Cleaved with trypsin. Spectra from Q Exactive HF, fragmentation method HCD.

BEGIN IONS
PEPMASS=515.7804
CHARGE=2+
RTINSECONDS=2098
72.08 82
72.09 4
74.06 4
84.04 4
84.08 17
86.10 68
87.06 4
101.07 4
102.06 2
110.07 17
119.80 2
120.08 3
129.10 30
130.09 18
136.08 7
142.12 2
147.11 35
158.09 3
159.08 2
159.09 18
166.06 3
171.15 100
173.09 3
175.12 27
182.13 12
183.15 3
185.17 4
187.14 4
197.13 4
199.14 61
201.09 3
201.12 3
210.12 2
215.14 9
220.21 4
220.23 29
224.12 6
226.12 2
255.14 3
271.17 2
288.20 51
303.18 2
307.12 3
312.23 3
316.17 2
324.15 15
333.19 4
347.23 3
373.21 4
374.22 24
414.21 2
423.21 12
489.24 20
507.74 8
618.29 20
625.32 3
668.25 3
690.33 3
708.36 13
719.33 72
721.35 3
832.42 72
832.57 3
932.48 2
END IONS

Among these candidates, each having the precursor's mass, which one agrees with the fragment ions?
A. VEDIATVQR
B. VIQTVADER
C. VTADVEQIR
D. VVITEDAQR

Pick D, VVITEDAQR.

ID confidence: 99%
Assignments: [(72.08, "Imm-V"), (74.06, "Imm-T"), (84.04, "Imm-E-H2O"), (86.10, "Imm-L/I"), (101.07, "Imm-Q"), (102.06, "Imm-E"), (158.09, "y1-NH3+"), (171.15, "a2+"), (175.12, "y1+"), (187.14, "internal IT-CO"), (197.13, "internal IT-H2O"), (199.14, "b2+"), (215.14, "internal IT"), (303.18, "y2+"), (312.23, "b3+"), (374.22, "y3+"), (489.24, "y4+"), (618.29, "y5+"), (719.33, "y6+"), (832.42, "y7+")]